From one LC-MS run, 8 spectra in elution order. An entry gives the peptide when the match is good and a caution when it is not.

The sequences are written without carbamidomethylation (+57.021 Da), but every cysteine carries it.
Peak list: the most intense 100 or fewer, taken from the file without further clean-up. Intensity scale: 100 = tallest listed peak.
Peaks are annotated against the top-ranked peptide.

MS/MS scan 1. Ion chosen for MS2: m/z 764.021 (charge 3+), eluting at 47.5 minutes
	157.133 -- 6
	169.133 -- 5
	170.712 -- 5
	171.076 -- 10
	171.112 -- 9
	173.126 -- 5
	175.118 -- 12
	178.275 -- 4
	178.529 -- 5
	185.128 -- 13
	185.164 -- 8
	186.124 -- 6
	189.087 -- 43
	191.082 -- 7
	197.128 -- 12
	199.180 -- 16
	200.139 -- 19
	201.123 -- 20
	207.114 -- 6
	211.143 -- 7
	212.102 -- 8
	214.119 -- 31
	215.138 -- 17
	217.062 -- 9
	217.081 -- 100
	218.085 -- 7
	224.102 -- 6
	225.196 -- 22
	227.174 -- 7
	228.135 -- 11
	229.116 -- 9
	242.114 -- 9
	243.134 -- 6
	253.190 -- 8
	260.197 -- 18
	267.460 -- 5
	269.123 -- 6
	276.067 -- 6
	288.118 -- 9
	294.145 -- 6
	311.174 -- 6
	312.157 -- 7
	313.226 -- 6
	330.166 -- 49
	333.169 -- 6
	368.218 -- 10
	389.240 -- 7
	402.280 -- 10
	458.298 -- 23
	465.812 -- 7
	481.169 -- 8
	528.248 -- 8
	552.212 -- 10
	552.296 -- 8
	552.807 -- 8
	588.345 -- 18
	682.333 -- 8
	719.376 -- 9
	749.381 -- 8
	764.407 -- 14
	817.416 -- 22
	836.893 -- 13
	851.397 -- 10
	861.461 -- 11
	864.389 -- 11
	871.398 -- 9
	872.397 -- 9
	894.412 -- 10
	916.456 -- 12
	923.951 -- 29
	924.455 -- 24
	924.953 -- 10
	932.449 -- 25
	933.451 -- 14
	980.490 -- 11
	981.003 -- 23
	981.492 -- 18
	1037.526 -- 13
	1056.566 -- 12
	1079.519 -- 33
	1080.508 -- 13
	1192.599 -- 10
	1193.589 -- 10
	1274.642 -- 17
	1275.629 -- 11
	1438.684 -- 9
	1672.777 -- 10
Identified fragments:
  1079.519 y9
  932.449 y8
  817.416 y7
  588.345 y5
  933.451 y8 isotope
  836.893 y14++
  175.118 y1
  1192.599 y10
  1672.777 y14
  402.280 y3
  851.397 b9
  1438.684 y12
  242.114 b3-H2O
  528.248 b6-H2O
Peptide: GTTGTQASFMDLFDNDADKVR with an M+1 precursor (confidence 0.90)
Mods: none; Chemical formula: C96H149N27O36S; Monoisotopic mass: 2288.0379 Da; Measured neutral mass: 2289.041 Da (M+1 peak)

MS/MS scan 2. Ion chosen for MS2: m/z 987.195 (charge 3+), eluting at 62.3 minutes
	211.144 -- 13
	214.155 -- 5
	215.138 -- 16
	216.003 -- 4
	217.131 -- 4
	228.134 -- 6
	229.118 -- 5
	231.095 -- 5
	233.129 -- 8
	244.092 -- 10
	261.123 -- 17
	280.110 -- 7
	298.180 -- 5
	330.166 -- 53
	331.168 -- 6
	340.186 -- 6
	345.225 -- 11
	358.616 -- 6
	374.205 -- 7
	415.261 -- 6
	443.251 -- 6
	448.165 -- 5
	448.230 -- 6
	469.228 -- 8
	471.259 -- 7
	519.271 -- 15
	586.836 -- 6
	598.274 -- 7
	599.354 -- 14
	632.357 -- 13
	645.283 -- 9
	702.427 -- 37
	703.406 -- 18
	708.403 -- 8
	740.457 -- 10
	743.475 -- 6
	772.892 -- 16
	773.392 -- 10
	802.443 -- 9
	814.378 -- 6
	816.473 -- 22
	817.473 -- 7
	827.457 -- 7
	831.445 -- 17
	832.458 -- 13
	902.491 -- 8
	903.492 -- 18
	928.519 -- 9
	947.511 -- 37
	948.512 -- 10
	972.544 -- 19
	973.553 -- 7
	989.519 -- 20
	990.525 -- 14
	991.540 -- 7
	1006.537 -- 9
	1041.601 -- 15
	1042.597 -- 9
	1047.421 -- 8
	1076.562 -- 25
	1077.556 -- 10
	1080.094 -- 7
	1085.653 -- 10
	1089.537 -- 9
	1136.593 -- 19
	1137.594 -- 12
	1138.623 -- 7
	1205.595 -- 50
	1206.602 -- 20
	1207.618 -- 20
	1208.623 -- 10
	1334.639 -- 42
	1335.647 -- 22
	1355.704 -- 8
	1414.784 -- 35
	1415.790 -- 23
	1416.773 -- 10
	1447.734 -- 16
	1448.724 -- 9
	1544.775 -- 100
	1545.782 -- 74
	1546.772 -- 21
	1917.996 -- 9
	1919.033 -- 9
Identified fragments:
  1544.775 y13
  1545.782 y13 isotope
  330.166 b3
  1205.595 y10
  1334.639 y11
  947.511 y8
  702.427 y6
  1414.784 b13
  1076.562 y9
  1415.790 b13 isotope
  816.473 y7
  1335.647 y11 isotope
  1546.772 y13 2nd isotope
  1206.602 y10 isotope
  261.123 int PY
  215.138 b2
  772.892 y13++
  1447.734 y12
  1041.601 b10
  211.144 int LP
  345.225 y3
  773.392 y13++ isotope
  948.512 y8 isotope
  1077.556 y9 isotope
  928.519 b9
  1042.597 b10 isotope
  1006.537 b18++
  1917.996 y16
  469.228 int PLEE
  233.129 int PY-CO
  817.473 y7 isotope
  471.259 int PYLP
  374.205 int LPY
  1080.094 y18++
  598.274 int PLEEE
  228.134 int IGG
  340.186 int PLE
  443.251 b4
  331.168 b3 isotope
  229.118 int LD
Peptide: TLDIGGDKKLPYLPLEEEMNPFLGLR with an M+1 precursor (confidence 0.99)
Mods: none; Chemical formula: C135H216N32O40S; Monoisotopic mass: 2957.5572 Da; Measured neutral mass: 2958.563 Da (M+1 peak)

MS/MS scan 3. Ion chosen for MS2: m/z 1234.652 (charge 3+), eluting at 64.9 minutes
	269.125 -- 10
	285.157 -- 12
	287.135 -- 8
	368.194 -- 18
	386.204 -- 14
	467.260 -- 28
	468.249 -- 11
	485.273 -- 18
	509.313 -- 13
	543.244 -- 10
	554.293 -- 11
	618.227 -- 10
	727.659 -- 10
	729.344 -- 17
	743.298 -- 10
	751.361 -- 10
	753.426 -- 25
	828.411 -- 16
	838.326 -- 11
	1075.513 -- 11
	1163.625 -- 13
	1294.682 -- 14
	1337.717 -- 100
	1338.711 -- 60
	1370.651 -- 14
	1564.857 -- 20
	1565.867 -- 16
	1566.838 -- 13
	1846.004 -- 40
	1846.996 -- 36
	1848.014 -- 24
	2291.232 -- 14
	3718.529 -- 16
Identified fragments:
  1337.717 y12
  1338.711 y12 isotope
  467.260 b5-H2O
  753.426 y6
  1564.857 y14
  368.194 b4-H2O
  485.273 b5
  1565.867 y14 isotope
  386.204 b4
  285.157 b3
  468.249 b5-NH3
  269.125 int GQT-H2O
  287.135 int GQT
Peptide: VGQTVVSGADADIVVGNCLPLANIPVGTMVHNIELK with an M+1 precursor (confidence 0.55); VGQTVVSGADADIVVGN(deam)CLPLANIPVGTMVHNIELK (confidence 0.05)
Measured neutral mass: 3700.934 Da (M+1 peak)

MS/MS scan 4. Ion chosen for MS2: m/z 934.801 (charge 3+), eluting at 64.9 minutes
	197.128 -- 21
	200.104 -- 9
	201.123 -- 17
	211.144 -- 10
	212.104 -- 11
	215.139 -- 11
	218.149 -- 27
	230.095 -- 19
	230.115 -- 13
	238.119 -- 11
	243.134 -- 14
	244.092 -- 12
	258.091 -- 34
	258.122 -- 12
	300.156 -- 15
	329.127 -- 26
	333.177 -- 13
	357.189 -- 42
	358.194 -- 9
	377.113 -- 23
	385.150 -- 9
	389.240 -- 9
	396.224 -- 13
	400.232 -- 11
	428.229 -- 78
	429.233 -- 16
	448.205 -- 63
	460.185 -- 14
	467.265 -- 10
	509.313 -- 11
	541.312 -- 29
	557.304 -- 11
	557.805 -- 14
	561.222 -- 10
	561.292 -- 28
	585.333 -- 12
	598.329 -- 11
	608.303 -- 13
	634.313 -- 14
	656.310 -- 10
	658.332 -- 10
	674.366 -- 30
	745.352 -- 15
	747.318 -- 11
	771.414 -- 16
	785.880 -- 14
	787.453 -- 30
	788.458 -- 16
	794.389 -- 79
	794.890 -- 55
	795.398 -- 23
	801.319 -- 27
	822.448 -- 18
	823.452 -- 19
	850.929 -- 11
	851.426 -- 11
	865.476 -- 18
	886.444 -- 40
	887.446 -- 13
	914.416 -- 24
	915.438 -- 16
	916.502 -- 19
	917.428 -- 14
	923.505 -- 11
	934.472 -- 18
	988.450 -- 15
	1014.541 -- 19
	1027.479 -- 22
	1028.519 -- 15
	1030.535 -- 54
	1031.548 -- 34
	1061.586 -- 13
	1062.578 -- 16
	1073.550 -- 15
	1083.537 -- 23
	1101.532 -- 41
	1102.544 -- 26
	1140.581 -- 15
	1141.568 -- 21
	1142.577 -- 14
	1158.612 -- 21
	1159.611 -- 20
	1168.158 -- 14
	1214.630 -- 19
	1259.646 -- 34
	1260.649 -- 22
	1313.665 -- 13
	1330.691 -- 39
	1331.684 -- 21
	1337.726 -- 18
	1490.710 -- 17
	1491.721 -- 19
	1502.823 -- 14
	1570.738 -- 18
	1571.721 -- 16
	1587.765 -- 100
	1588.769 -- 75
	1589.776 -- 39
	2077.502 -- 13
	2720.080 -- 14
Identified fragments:
  1587.765 y14
  794.389 y14++
  428.229 b4
  1588.769 y14 isotope
  448.205 y4
  794.890 y14++ isotope
  1030.535 y9
  357.189 b3
  1101.532 b10
  886.444 y16++
  1330.691 y12
  1589.776 y14 2nd isotope
  1259.646 y11
  258.091 int PC
  787.453 y7
  674.366 y6
  541.312 b5
  561.292 y5
  218.149 y2
  329.127 int PCA
  1102.544 b10 isotope
  1083.537 b10-H2O
  795.398 y14++ 2nd isotope
  377.113 int TCD
  1260.649 y11 isotope
  1141.568 y10-NH3
  1331.684 y12 isotope
  197.128 int IT-H2O
  1158.612 y10
  1159.611 y10 isotope
  230.095 int PC-CO
  1214.630 b11
  916.502 y8
  1491.721 y13 isotope
  1570.738 y14-NH3
  1490.710 y13
  201.123 y2-NH3
  429.233 b4 isotope
  788.458 y7 isotope
  1140.581 y10-H2O
  1073.550 a10
  300.156 int DLA
  917.428 b8
  1142.577 y10-NH3 isotope
  785.880 y14-NH3++
  243.134 int EL
  460.185 int CDLA
  230.115 int TQ
  1313.665 y12-NH3
  333.177 y3
  244.092 int NE
  258.122 int WA
  851.426 y15++ isotope
  400.232 a4
  215.139 int IT
  850.929 y15++
  212.104 int TQ-H2O
  211.144 int LP
  358.194 b3 isotope
Peptide: GIWAITCDLALPCATQNELLIDDAK with an M+1 precursor (confidence 0.99)
Mods: only the fixed ones; Chemical formula: C122H197N31O40S2; Monoisotopic mass: 2800.3776 Da; Measured neutral mass: 2801.381 Da (M+1 peak)

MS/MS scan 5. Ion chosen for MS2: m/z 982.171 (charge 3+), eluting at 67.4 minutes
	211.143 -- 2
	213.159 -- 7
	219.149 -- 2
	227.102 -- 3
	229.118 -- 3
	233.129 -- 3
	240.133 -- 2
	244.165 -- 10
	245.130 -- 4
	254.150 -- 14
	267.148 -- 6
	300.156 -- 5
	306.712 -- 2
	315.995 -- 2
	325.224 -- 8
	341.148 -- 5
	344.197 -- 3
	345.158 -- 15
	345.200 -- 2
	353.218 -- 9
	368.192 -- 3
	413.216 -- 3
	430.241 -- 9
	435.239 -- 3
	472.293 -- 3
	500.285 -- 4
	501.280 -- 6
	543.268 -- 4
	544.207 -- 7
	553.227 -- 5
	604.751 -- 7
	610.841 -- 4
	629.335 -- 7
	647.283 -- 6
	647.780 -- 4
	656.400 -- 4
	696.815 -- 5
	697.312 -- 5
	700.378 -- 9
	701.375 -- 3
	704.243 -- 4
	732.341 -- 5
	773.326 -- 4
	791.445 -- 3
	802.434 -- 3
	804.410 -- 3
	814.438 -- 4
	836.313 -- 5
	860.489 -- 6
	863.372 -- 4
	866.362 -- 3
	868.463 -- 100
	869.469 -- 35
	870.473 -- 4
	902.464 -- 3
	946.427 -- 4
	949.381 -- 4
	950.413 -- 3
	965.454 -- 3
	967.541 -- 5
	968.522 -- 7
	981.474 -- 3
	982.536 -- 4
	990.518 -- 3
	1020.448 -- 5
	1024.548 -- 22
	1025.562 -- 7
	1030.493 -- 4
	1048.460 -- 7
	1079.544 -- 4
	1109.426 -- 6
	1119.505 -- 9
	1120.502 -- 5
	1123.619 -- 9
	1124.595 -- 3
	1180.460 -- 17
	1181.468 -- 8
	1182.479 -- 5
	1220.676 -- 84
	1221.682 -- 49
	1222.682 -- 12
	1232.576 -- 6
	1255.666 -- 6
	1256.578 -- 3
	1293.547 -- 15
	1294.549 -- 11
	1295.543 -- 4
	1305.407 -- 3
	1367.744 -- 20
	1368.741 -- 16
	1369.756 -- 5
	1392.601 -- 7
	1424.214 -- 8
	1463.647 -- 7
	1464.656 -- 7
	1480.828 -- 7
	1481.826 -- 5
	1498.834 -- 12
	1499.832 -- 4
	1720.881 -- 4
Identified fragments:
  868.463 y10
  1220.676 y14
  1221.682 y14 isotope
  869.469 y10 isotope
  1024.548 y12
  1367.744 y15
  1180.460 b10
  1368.741 y15 isotope
  345.158 b3
  1293.547 b11
  254.150 int PVG
  1222.682 y14 2nd isotope
  1294.549 b11 isotope
  700.378 y8
  353.218 int PVGV
  430.241 y4
  1123.619 y13
  1181.468 b10 isotope
  544.207 int PEMAD
  629.335 y7
  1464.656 b13 isotope
  1463.647 b13
  1392.601 b12
  213.159 int LV
  1480.828 y16
  501.280 y5
  1481.826 y16 isotope
  967.541 y11
  1369.756 y15 2nd isotope
  1182.479 b10 2nd isotope
  1295.543 b11 2nd isotope
  245.130 int FP
  610.841 y14++
  870.473 y10 2nd isotope
  773.326 b7
  227.102 int PE
  344.197 int FPV
  413.216 y4-NH3
  368.192 int PAAGA
  240.133 int PAA
Peptide: ALCPEMADYELVAIFPVGVPAAGAAPASR with an M+1 precursor (confidence 0.99)
Mods: only the fixed ones; Chemical formula: C132H207N33O39S2; Monoisotopic mass: 2942.4670 Da; Measured neutral mass: 2943.491 Da (M+1 peak)

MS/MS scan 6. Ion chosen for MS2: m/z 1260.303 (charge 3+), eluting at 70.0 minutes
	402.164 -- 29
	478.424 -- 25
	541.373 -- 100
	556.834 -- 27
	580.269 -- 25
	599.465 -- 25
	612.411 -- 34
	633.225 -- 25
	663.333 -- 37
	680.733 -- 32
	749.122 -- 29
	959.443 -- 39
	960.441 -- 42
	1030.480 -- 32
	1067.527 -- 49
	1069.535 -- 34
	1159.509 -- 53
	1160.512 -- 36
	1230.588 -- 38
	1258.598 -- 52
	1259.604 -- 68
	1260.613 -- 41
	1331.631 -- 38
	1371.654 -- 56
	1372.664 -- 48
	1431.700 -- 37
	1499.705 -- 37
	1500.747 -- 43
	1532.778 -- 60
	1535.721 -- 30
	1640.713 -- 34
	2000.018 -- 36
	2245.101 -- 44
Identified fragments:
  541.373 y5
  1259.604 b12 isotope
  1532.778 y18
  1371.654 b13
  1159.509 b11
  1258.598 b12
  1372.664 b13 isotope
  2245.101 b21
  960.441 b9 isotope
  1260.613 b12 2nd isotope
  959.443 b9
  1230.588 a12
  1431.700 y17
  1499.705 b14
  1160.512 b11 isotope
  612.411 y6
  1030.480 b10
  402.164 int QGTD
  580.269 b11++
Peptide: SAEESRDAIAEVIQGTDLLFVTAGM(ox)GGGTGSGAAPIIAK with an M+2 precursor (confidence 0.60); SAEESRDAIAEVIQ(deam)GTDLLFVTAGM(ox)GGGTGSGAAPIIAK with an M+1 precursor (confidence 0.30)
Measured neutral mass: 3777.887 Da (M+2 peak)

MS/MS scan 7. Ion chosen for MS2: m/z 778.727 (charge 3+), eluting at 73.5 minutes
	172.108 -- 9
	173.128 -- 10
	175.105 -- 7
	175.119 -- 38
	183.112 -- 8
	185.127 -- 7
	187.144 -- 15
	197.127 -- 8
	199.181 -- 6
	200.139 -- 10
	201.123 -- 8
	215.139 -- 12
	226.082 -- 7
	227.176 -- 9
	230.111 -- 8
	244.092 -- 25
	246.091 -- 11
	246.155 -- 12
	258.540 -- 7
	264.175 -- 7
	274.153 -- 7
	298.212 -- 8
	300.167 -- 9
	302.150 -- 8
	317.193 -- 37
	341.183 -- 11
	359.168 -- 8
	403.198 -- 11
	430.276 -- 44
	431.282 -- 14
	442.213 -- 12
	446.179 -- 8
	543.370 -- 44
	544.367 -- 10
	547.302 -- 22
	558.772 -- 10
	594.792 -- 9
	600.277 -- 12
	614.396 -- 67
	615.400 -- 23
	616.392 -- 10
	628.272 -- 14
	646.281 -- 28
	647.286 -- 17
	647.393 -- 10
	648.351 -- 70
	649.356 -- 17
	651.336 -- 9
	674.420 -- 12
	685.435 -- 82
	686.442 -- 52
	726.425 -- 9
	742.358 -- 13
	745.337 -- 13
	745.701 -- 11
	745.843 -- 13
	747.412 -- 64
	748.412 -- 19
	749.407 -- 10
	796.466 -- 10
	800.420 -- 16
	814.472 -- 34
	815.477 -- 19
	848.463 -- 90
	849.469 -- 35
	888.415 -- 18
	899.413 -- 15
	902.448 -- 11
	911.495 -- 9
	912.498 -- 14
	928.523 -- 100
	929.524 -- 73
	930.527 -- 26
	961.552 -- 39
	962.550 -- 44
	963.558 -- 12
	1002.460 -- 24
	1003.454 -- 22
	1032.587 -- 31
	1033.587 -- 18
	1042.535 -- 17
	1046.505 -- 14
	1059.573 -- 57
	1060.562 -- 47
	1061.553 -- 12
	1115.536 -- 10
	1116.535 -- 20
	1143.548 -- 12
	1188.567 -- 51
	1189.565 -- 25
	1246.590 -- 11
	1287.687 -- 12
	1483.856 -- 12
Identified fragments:
  928.523 y9
  685.435 y7
  929.524 y9 isotope
  614.396 y6
  1059.573 y10
  686.442 y7 isotope
  430.276 y4
  543.370 y5
  175.119 y1
  317.193 y3
  814.472 y8
  930.527 y9 2nd isotope
  244.092 int GAD
  615.400 y6 isotope
  815.477 y8 isotope
  1042.535 y10-NH3
  899.413 b10-H2O
  431.282 y4 isotope
  912.498 y9-NH3 isotope
  246.155 y2
  442.213 b5-H2O
  600.277 b7-H2O
  403.198 int TPGF
  796.466 y8-H2O
  911.495 y9-NH3
  300.167 y3-NH3
  230.111 int TGA
  302.150 int PGF
  298.212 int ALL
Peptide: GTPGFTGADLENLMNEAALLAAR with an M+2 precursor (confidence 0.85); GTPGFTGADLEN(deam)LMNEAALLAAR with an M+1 precursor (confidence 0.05)
Mods: none; Chemical formula: C100H162N28O34S; Monoisotopic mass: 2331.1529 Da; Measured neutral mass: 2333.159 Da (M+2 peak)

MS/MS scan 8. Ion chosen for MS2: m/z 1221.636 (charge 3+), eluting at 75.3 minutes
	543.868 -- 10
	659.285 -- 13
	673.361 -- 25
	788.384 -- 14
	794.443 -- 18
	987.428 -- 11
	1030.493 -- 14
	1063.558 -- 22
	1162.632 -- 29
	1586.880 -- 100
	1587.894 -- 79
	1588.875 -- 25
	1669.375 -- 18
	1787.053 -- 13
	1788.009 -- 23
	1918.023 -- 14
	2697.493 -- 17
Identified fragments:
  1586.880 y14
  1587.894 y14 isotope
  1162.632 y10
  673.361 y6
  1063.558 y9
  788.384 y7
  1918.023 y17
Peptide: INVDEESELAQQFQIMSIPTLLVFKDGEIAQR with an M+1 precursor (confidence 0.55)
Measured neutral mass: 3661.886 Da (M+1 peak)

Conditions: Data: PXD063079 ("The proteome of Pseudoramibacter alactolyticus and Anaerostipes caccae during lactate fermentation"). The study covers Anaerostipes caccae and Pseudoramibacter alactolyticus. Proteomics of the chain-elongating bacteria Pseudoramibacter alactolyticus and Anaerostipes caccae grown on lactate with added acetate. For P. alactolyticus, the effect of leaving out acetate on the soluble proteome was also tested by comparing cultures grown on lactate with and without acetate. Sample details: material: cells; time: mid-exponential phase. Enzymatic digestion was performed using trypsin. The instrument in this experiment was Q Exactive; ions were fragmented by HCD.